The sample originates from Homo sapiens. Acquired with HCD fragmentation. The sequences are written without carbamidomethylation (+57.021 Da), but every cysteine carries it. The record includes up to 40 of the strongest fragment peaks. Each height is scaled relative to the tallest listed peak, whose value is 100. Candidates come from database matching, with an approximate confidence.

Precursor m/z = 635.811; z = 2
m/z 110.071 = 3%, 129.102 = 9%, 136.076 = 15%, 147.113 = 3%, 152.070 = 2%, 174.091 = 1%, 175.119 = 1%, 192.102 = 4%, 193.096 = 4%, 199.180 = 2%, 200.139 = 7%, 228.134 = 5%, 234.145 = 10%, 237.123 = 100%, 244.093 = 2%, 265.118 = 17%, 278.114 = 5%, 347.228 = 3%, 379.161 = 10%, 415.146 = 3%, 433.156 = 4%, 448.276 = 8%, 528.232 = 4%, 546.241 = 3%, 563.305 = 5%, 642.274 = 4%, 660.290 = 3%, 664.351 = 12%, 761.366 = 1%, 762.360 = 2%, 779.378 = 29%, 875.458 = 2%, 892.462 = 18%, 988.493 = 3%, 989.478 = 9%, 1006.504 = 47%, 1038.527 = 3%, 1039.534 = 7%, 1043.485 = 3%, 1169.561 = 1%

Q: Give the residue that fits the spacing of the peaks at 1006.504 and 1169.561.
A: The residue matching the gap of 163.057 is tyrosine (Y), residue mass 163.063.

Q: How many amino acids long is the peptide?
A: Residues: 11.

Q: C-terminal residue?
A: Lysine (K)

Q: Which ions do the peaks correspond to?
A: {"a2+": 237.123, "y9+": 1006.504, "y7+": 779.378, "y8+": 892.462, "b2+": 265.118, "imm(Y)": 136.076, "y6+": 664.351, "y2+": 234.145, "b3+": 379.161, "y9-NH3+": 989.478, "y1-H2O+": 129.102, "y4+": 448.276, "internal NL-CO": 200.139, "internal YN": 278.114, "y5+": 563.305, "internal NL": 228.134, "internal DTDT": 433.156, "y1+": 147.113, "y3+": 347.228, "y9-H2O+": 988.493, "y10+": 1169.561, "y7-H2O+": 761.366}

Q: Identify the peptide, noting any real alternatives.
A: TYNLDTDTISK, 99%

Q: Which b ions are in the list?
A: b2 and b3.

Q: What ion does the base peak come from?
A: The identity of the m/z 237.123 peak is a2+: the first 2 residues (TY), charge 1+, minus CO.

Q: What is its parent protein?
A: Prolyl 4-hydroxylase subunit alpha-1 (P4HA1, P13674), residues 140 to 150.